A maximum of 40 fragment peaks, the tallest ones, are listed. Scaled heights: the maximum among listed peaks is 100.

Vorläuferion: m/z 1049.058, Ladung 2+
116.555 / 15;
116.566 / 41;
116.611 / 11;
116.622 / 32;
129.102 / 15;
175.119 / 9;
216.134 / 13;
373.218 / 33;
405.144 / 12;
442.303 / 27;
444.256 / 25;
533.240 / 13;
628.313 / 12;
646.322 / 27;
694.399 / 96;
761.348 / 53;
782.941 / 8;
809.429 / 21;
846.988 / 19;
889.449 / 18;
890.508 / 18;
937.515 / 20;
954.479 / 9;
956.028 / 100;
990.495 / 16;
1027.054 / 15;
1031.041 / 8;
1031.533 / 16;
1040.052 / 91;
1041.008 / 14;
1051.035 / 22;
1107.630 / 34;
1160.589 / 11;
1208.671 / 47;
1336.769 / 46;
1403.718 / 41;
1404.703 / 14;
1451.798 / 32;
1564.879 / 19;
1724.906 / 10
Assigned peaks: [(175.119, "y1+"), (216.134, "internal-SK"), (373.218, "y3+"), (405.144, "b4+"), (444.256, "y4+"), (533.240, "b5+"), (628.313, "b6-H2O+"), (646.322, "b6+"), (694.399, "y6+"), (761.348, "b7+"), (782.941, "y14++"), (809.429, "y7+"), (846.988, "y15++"), (889.449, "b8+"), (890.508, "y16++"), (937.515, "y8+"), (956.028, "y17++"), (990.495, "b9+"), (1040.052, "precursor-H2O++"), (1107.630, "y10+"), (1160.589, "b11+"), (1208.671, "y11+"), (1336.769, "y12+"), (1403.718, "b13+"), (1451.798, "y13+"), (1564.879, "y14+"), (1724.906, "b16+")]
Potential peptides:
- ADMSKLDKTGLKDHLAPTR	0.99
Modified residues: none
Chemical formula: C89H153N27O29S
Share of listed intensity explained: 78%
Bonds covered: 14 of 18
Protein match: Fe-S metabolism associated SufE (Amuc_1753, B2UML5)
Residues: 99-117
Organism: Akkermansia muciniphila

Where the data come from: This sample is of Akkermansia muciniphila ATCC BAA-835 origin. Sample conditions: strain: MucT (ATCC BAA-835); material: cells; medium: basal medium; treatment: vehicle control; time: 21 h. Proteolysis was carried out with trypsin. The instrument in this experiment was Orbitrap Exploris 480; ions were fragmented by HCD.